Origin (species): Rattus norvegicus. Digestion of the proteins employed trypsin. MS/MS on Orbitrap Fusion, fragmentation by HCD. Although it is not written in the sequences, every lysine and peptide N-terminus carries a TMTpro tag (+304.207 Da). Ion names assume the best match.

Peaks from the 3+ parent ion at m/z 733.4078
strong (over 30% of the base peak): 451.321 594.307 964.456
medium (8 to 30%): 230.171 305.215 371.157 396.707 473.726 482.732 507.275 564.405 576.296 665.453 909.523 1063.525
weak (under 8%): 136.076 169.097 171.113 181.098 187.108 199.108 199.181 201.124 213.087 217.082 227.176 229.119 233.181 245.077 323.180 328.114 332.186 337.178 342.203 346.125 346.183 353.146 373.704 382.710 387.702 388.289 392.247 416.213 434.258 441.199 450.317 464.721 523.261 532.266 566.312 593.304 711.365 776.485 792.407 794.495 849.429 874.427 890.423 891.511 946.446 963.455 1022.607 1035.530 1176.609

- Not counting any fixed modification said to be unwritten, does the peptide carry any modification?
  No modifications to list.

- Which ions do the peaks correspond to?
  y1 (451.321); y2 (564.405); y3 (665.453); y4 (794.495); y5 (909.523); y6 (1022.607); b1 (392.247); b2 (507.275); b3 (594.307); b5 (792.407); b6 (849.429); b7 (964.456); b8 (1063.525); b9 (1176.609); y4-H2O (776.485); y5-H2O (891.511); b3-H2O (576.296); b7-H2O (946.446); a3 (566.312); a8 (1035.530); internal PT-CO (171.113); internal PT-H2O (181.098); internal PT (199.108); internal LL-CO (199.181); internal LD-CO (201.124); internal DE-CO (217.082); internal LL (227.176); internal LD (229.119); internal DE (245.077); internal DET-H2O (328.114); internal LLD (342.203); internal DET (346.125); internal PTGD (371.157); cleaved tag (305.215)

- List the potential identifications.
  1) SDSPTGDVLLDETLK: 99%

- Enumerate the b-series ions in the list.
  b1, b2, b3, b5, b6, b7, b8 and b9.